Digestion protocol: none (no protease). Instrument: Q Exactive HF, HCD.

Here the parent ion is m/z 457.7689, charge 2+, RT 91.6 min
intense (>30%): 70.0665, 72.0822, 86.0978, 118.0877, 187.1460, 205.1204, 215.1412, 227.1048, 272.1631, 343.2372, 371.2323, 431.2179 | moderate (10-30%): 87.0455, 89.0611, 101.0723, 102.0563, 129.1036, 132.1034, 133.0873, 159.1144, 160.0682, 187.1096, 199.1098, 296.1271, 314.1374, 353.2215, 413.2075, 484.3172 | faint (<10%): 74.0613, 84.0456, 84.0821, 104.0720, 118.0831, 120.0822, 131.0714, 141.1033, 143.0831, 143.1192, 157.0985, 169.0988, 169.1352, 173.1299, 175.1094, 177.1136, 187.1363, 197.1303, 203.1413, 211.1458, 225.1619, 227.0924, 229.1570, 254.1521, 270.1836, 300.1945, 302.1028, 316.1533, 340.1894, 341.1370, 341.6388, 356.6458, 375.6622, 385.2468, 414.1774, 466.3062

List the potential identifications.
TLGVIPESV [0.99]

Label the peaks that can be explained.
70.07 is P immonium, 72.08 is V immonium, 74.06 is a1, 84.05 is E-H2O immonium, 86.10 is L/I immonium, 102.06 is E immonium, 118.09 is y1, 129.10 is internal GV-CO, 157.10 is internal GV, 187.11 is y2-H2O, 187.15 is a2, 197.13 is b2-H2O, 199.11 is internal PE-CO, 205.12 is y2, 211.15 is internal IP, 215.14 is b2, 227.10 is internal PE, 254.15 is b3-H2O, 270.18 is internal LGV, 272.16 is b3, 296.13 is internal PES-H2O, 314.14 is internal PES, 316.15 is y3-H2O, 340.19 is internal IPE, 343.24 is a4, 353.22 is b4-H2O, 371.23 is b4, 413.21 is y4-H2O, 431.22 is y4, 466.31 is b5-H2O, 484.32 is b5

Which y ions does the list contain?
y1, y2 and y4.